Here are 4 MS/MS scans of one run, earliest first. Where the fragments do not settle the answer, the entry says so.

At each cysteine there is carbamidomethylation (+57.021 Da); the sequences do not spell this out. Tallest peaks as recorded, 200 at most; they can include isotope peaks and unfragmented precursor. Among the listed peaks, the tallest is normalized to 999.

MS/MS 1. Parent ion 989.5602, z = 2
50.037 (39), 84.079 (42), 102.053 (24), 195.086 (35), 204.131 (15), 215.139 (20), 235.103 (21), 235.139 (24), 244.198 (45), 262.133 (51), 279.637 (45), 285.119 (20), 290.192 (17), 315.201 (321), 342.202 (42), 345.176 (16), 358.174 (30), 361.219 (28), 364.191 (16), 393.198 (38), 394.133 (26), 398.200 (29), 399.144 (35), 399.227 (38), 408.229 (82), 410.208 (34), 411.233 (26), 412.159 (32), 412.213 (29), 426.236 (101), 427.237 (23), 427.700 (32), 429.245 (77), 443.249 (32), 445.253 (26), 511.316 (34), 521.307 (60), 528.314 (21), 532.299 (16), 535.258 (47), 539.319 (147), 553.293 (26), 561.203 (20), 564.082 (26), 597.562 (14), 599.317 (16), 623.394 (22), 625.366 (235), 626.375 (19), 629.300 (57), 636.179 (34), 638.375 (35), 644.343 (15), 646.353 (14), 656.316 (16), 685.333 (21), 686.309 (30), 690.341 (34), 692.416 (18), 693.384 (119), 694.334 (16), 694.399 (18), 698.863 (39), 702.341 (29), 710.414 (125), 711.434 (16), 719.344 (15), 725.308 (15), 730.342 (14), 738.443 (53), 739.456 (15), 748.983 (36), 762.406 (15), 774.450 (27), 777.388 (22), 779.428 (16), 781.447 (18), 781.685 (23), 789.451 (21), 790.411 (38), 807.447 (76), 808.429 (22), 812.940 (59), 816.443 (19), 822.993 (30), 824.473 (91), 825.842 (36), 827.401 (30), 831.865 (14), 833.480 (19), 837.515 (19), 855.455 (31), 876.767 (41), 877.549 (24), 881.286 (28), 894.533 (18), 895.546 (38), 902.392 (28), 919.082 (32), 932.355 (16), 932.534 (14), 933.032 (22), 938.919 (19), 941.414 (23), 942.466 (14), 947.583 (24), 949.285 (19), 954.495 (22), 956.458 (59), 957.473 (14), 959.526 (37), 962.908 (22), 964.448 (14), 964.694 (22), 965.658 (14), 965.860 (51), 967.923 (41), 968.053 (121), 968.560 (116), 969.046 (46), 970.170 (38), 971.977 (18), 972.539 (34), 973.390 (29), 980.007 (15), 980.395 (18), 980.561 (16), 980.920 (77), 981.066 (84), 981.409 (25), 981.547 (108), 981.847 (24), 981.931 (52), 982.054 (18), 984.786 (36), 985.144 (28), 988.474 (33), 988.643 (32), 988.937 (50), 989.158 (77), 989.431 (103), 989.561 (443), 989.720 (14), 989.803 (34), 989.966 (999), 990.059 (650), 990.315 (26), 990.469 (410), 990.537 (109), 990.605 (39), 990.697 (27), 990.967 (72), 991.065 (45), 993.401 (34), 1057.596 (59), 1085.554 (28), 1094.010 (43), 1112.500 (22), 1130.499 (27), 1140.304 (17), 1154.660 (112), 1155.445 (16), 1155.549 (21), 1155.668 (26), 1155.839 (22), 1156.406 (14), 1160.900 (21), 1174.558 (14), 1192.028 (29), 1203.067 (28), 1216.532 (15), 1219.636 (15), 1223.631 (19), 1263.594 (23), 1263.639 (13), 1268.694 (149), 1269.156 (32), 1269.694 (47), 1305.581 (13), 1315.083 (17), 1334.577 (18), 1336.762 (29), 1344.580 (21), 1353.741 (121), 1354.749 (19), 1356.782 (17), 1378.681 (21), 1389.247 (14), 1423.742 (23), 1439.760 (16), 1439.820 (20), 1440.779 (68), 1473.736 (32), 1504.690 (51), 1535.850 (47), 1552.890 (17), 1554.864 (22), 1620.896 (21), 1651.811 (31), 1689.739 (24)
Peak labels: 315.201 is y3 +PAK; 429.245 is y4 +N; 528.314 is y5 +V; 625.366 is y6 +P; 738.443 is y7 +I; 837.515 is y8 +V; 894.533 is y9 +G; 1057.596 is y10 +Y; 1154.660 is y11 +P; 1268.694 is y12 +N; 1439.820 is y13 +K[Carbamyl]; 1552.890 is y14 +L; 833.480 is y15^2+ +I; 932.534 is y17^2+ +PT; 426.236 is b5; 539.319 is b6 +L; 710.414 is b7 +K[Carbamyl]; 824.473 is b8 +N; 1353.741 is b13; 411.233 is y4-18; 412.213 is y4-17; 1535.850 is y14-17; 408.229 is b5-18; 521.307 is b6-18; 692.416 is b7-18; 693.384 is b7-17; 807.447 is b8-17; 1223.631 is b12-17; 980.561 is p-18^2+; 981.066 is p-17^2+; 989.561 is p^2+; 215.139 is TI internal; 427.237 is b5 iso1; 626.375 is y6 iso1; 933.032 is y17^2+ iso1; 1155.668 is y11 iso1; 1269.694 is y12 iso1; 1354.749 is b13 iso1
Possible identities:
1. GGPTILK[Carbamyl]NPYGVIPVNPAK	0.90

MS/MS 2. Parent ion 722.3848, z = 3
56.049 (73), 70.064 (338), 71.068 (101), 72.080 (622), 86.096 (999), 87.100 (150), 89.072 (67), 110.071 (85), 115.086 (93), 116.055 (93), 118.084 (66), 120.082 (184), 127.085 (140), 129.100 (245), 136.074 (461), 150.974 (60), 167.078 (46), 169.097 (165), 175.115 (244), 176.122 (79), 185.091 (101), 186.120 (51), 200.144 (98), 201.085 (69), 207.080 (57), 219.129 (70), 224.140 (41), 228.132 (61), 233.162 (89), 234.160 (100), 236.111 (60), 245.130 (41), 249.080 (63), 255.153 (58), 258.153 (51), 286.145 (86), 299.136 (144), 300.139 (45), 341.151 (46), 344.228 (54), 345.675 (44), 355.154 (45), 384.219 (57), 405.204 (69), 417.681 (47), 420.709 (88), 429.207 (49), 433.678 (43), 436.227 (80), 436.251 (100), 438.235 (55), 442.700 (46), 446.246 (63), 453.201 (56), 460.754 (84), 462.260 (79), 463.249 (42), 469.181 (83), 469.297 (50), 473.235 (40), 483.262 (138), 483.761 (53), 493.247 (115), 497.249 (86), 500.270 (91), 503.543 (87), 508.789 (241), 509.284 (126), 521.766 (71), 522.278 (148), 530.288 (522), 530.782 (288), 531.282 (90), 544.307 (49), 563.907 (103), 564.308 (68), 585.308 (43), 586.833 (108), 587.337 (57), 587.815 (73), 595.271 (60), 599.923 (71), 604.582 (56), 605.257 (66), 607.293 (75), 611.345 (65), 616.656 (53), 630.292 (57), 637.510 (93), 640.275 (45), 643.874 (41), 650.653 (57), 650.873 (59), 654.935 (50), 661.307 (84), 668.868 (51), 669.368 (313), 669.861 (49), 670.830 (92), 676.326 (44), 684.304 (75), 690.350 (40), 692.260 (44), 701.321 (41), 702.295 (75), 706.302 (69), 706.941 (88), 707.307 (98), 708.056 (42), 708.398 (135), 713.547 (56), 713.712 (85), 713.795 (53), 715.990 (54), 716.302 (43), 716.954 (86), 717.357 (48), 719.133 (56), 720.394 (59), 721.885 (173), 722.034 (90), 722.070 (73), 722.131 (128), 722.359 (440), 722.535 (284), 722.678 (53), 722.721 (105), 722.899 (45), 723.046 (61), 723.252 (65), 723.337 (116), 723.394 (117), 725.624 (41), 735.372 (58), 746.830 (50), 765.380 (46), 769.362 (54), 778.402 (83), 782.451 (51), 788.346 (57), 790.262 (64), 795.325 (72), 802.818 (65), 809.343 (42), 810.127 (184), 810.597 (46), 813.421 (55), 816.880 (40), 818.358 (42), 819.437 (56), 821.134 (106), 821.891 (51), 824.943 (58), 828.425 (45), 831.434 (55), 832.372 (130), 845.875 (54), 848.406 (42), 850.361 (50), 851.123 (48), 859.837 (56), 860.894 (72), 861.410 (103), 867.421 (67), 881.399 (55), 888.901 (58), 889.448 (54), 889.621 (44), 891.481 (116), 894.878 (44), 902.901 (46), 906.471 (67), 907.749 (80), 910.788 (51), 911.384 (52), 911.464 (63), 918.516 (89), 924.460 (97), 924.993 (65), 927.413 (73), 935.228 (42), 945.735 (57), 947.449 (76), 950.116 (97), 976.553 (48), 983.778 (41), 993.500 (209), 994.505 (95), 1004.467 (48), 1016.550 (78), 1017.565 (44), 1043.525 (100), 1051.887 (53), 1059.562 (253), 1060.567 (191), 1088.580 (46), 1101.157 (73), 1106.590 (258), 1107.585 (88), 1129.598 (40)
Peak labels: 436.227 is y3 +NFR; 493.247 is y4 +G; 607.293 is y5 +N; 778.402 is y6 +K[Carbamyl]; 891.481 is y7 +L; 446.246 is y7^2+; 1059.562 is y9 +PA; 530.288 is y9^2+; 586.833 is y10^2+ +I; 993.500 is b9; 497.249 is b9^2+; 1106.590 is b10 +I; 521.766 is y9-17^2+; 720.394 is y13-18^2+; 690.350 is b6-18; 1088.580 is b10-18; 605.257 is PTSFDG internal; 70.064 is imm(P); 86.096 is imm(L/I); 120.082 is imm(F); 87.100 is imm(L/I) iso1; 587.337 is y10^2+ iso1; 994.505 is b9 iso1; 1060.567 is y9 iso1; 1107.585 is b10 iso1
Possible identities:
1. FKPTSFDGIIPALK[Carbamyl]NGNFR	0.40

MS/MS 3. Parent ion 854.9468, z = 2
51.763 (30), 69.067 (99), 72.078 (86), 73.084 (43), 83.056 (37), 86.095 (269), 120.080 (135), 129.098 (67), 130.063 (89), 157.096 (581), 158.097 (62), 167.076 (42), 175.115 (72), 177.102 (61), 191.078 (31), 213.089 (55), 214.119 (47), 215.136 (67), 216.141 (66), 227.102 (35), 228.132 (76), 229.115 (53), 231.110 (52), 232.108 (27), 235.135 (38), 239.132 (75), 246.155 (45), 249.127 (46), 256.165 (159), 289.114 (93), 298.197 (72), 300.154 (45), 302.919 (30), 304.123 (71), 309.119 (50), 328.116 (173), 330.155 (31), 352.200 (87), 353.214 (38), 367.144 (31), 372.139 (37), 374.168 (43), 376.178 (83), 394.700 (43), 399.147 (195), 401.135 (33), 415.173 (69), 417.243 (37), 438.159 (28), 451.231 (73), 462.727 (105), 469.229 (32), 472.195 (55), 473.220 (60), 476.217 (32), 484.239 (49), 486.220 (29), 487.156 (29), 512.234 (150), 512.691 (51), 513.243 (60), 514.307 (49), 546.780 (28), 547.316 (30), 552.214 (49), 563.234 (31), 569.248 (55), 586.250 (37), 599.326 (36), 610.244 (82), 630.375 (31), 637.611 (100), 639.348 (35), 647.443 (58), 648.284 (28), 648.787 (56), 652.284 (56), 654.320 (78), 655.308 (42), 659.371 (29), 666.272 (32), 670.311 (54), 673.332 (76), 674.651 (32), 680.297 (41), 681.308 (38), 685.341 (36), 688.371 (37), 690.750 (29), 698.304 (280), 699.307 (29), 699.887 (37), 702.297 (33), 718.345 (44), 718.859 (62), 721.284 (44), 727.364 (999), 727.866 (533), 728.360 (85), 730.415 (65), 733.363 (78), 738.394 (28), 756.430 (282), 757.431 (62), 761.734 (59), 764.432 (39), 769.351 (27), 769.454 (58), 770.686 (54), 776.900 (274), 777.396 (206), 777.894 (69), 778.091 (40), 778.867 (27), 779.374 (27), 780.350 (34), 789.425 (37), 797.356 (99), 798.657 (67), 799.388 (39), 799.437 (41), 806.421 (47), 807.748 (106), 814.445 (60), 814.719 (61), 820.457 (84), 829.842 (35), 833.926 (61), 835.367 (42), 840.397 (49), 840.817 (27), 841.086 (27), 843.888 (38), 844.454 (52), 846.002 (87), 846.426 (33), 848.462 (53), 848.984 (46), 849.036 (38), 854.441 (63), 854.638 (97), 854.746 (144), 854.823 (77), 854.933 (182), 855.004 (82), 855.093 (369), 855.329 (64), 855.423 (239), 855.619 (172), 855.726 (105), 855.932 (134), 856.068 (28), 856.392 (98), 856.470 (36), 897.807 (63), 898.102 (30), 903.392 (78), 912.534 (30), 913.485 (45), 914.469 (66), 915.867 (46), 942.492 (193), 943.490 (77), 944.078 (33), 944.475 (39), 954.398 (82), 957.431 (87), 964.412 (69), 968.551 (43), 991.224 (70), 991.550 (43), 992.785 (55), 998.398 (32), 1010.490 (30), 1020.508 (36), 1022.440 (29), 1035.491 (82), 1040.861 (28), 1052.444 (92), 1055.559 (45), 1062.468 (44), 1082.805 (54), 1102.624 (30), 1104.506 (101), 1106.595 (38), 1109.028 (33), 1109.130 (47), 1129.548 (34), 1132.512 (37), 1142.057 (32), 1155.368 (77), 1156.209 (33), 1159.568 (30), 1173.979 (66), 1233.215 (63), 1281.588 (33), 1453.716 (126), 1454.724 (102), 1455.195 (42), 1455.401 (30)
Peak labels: 417.243 is y3 +EIR; 659.371 is y5 +LE; 756.430 is y6 +P; 942.492 is y8 +GE; 1055.559 is y9 +L; 1453.716 is y13; 727.364 is y13^2+; 776.900 is y14^2+ +V; 157.096 is b1 +[Carbamyl]-I; 256.165 is b2 +V; 353.214 is b3 +P; 654.320 is b6 +DDA; 670.311 is y12-17^2+; 718.345 is y13-18^2+; 718.859 is y13-17^2+; 806.421 is b8-18; 846.426 is p-17^2+; 300.154 is DAL internal; 328.116 is PDD internal; 469.229 is EPLE internal; 512.234 is PDDAL internal; 72.078 is imm(V); 86.095 is imm(L/I); 727.866 is y13^2+ iso1; 757.431 is y6 iso1; 777.396 is y14^2+ iso1; 777.894 is y14^2+ iso2; 943.490 is y8 iso1; 1454.724 is y13 iso1
Possible identities:
1. [Carbamyl]-IVPDDALGEPLEEIR	0.40

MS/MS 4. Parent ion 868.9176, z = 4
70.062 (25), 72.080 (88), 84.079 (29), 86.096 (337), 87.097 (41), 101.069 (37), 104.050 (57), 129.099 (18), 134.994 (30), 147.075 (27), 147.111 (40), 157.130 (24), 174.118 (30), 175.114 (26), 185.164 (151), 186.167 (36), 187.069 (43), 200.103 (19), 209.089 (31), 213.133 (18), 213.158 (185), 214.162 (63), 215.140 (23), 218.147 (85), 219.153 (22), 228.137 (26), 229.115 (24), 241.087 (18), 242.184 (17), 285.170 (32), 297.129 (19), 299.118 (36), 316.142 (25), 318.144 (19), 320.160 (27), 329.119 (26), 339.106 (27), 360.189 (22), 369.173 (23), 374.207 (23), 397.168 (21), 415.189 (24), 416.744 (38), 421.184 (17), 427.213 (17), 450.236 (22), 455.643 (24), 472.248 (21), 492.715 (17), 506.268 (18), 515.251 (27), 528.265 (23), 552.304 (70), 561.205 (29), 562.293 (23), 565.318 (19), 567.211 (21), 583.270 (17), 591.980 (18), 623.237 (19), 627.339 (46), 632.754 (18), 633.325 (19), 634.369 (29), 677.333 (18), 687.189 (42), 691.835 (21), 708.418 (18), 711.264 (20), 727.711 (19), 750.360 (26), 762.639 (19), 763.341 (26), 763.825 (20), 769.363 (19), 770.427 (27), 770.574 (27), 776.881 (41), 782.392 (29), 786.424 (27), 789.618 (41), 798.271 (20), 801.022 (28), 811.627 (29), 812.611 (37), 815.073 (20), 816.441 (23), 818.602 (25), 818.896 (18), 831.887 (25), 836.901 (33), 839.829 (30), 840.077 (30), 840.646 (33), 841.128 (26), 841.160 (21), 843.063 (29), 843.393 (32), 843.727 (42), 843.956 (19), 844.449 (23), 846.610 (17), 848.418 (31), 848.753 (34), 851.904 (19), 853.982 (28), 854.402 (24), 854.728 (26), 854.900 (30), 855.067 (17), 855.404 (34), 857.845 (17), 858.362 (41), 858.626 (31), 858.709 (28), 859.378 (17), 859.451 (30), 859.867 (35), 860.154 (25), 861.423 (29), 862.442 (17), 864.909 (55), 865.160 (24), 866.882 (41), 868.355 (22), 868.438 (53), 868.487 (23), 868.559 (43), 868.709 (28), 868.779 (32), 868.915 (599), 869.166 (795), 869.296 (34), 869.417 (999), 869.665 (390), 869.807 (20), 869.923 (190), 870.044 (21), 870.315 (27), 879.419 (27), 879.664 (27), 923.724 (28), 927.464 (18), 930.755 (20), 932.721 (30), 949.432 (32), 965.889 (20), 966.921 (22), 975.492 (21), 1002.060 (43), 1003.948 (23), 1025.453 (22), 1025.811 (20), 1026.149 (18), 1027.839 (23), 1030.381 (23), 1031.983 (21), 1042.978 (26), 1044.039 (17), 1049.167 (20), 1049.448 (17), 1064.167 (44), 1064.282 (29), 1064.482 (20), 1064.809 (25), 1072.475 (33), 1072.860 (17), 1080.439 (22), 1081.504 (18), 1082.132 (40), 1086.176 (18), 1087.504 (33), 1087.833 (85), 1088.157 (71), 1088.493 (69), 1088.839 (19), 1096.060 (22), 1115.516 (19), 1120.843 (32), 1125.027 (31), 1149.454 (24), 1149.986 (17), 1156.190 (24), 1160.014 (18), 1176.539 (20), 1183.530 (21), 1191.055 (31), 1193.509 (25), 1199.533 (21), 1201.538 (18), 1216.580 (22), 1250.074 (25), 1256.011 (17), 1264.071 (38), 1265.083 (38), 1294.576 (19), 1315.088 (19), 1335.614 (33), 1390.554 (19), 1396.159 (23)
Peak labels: -
Possible identities: no peptide assigned

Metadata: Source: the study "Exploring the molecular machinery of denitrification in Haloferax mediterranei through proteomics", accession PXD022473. The biological source of the sample is Haloferax mediterranei ATCC 33500. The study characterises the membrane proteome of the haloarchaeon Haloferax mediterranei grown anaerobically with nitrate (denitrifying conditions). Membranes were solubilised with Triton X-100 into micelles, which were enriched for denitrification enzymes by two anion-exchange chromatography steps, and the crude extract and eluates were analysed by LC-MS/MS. Conditions of this sample: strain: R-4 (ATCC 33500); material: membrane fraction (detergent micelles); genotype: wild type; treatment: anaerobic with 50 mM nitrate (denitrifying); time: 6 days anaerobic incubation; medium: 20% salt water with 0.5% yeast extract; extract: Triton X-100 solubilised membrane proteins; method: reversed-phase peptide LC, positive ESI QTOF, Auto MS/MS. Proteins were cut into peptides with trypsin. Ions fragmented via CID.